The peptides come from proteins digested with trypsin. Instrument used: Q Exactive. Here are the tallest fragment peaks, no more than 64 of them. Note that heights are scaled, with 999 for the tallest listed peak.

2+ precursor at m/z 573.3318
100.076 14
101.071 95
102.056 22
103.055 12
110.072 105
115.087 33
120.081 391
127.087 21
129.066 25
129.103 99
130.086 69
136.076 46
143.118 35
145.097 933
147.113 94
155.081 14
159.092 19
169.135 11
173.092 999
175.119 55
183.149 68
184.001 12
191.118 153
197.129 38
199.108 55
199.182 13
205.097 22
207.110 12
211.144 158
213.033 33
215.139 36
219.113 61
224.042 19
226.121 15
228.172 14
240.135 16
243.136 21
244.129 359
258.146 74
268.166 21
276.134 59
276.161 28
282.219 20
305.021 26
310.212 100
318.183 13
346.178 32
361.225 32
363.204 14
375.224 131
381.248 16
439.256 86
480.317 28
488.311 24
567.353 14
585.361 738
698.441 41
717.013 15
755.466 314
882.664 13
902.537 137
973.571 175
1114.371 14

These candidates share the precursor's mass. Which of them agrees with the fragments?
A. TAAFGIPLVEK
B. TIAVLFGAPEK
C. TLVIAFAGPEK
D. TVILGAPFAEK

TAAFGIPLVEK, choice A.

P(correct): 0.99
Interpreted peaks: 102.056 [Imm-E], 120.081 [Imm-F], 129.103 [y1-H2O], 130.086 [y1-NH3], 145.097 [a2], 147.113 [y1], 155.081 [b2-H2O], 173.092 [b2], 183.149 [internal IP-CO], 191.118 [internal AF-CO], 205.097 [internal FG], 211.144 [internal IP], 219.113 [internal AF], 226.121 [b3-H2O], 244.129 [b3], 258.146 [y2-H2O], 268.166 [internal GIP], 276.134 [internal AFG], 310.212 [internal PLV], 318.183 [internal FGI], 375.224 [y3], 381.248 [internal GIPL], 439.256 [internal PLVE], 488.311 [y4], 567.353 [y5-H2O], 585.361 [y5], 698.441 [y6], 755.466 [y7], 902.537 [y8], 973.571 [y9]